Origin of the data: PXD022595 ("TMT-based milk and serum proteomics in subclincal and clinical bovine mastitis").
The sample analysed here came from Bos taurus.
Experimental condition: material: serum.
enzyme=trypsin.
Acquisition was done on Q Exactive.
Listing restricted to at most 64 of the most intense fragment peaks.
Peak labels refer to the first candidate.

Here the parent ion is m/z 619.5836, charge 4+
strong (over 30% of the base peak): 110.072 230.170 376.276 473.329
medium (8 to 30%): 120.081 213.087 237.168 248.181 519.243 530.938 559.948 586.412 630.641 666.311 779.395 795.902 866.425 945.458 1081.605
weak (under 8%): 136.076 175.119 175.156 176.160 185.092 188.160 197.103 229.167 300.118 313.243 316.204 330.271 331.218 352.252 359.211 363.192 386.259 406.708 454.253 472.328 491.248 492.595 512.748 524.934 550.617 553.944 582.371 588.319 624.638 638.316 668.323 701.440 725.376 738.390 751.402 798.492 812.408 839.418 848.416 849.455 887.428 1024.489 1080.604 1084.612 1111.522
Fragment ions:
376.28 y1+ +K[TMT6plex]
473.33 y2+ +P
237.17 y2++
586.41 y3+ +L
701.44 y4+ +D
798.49 y5+ +P
359.21 b1+ +[TMT6plex]-E
519.24 b2+ +C[Carbamidomethyl]
666.31 b3+ +F
779.40 b4+ +L
866.43 b5+ +S
454.25 b7+++ +HK[TMT6plex]
738.39 b8++ +D
492.60 b8+++
795.90 b9++ +D
530.94 b9+++
839.42 b10++ +S
559.95 b10+++
945.46 b12++ +PD
630.64 b12+++
848.42 b5-H2O+
331.22 a1+
491.25 a2+
638.32 a3+
751.40 a4+
185.09 int(SP)
213.09 int(PD)
300.12 int(DSP)
588.32 int(K[TMT6plex]DD)
725.38 int(HK[TMT6plex]DD)
110.07 immonium H
120.08 immonium F
230.17 intact tag
Leading candidate: [TMT6plex]-EC[Carbamidomethyl]FLSHK[TMT6plex]DDSPDLPK[TMT6plex]
How sure: 99%
Modifications: a TMT 6/10/11-plex tag on the N-terminus, carbamidomethylation on C2, a TMT 6/10/11-plex tag on K7 and a TMT 6/10/11-plex tag on K15
Chemical formula: C101[13C]12H178N23[15N]3O33S
Calculated monoisotopic mass: 2474.3084 Da
Matched intensity: 79%
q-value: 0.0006
From protein: Albumin (ALB, P02769)
Residues: 124-138
Termini: one end was not made by the enzyme
Order not fixed by the main ion series: H6-K7